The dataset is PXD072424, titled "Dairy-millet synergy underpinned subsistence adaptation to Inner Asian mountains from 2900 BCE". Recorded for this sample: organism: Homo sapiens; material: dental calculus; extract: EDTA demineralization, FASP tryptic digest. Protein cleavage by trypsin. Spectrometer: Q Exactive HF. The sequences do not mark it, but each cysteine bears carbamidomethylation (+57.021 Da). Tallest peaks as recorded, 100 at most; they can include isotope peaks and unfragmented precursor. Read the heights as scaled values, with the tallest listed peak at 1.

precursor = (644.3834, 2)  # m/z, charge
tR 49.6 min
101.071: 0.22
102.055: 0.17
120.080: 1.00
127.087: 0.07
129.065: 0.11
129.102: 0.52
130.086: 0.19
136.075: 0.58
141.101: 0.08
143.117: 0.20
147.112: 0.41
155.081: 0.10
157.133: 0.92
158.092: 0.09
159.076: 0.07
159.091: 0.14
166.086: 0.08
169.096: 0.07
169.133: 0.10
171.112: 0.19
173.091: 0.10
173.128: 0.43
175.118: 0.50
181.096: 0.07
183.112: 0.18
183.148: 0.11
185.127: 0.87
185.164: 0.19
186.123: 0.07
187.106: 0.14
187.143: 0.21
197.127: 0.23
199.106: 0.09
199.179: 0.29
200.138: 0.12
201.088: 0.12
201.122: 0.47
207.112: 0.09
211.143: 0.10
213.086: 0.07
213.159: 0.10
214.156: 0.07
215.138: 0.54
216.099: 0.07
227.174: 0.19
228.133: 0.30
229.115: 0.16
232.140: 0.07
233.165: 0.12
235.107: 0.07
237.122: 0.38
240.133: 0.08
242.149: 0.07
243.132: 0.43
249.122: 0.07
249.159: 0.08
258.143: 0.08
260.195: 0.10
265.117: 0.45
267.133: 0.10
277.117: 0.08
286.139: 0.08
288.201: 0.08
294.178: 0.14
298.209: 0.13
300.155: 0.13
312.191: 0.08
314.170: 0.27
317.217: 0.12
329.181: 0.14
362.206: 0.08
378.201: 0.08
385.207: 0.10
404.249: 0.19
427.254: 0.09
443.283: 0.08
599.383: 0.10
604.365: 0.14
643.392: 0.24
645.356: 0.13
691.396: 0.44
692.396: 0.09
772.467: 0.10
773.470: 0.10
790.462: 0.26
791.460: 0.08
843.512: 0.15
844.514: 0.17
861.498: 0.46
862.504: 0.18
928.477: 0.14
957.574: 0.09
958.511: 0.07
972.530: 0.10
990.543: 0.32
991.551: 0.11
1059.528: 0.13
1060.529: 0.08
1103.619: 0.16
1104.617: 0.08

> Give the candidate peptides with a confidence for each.
AILEAVSSLSGLK (confidence 99%)

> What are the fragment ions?
a2 157.133
b2 185.127
y1-H2O 129.102
y9 861.498
y7 691.396
y1 147.112
y10 990.543
int LEA 314.170
y8 790.462
y4 404.249
y1-NH3 130.086
y9 isotope 862.504
imm(E) 102.055
y11 1103.619
y6 604.365
b3 298.209
int EAV 300.155
y3 317.217
y10 isotope 991.551
y2 260.195
y10-H2O 972.530
y7 isotope 692.396
b4 427.254
y11 isotope 1104.617
int AVS 258.143
int AVS-H2O 240.133
y8 isotope 791.460

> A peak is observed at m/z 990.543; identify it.
m/z: 990.543 | Ion: y10 | Description: the last 10 residues (EAVSSLSGLK), charge 1+

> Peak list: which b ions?
b2, b3 and b4.

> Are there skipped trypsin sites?
Count: 0.

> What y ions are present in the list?
y1, y2, y3, y4, y6, y7, y8, y9, y10 and y11.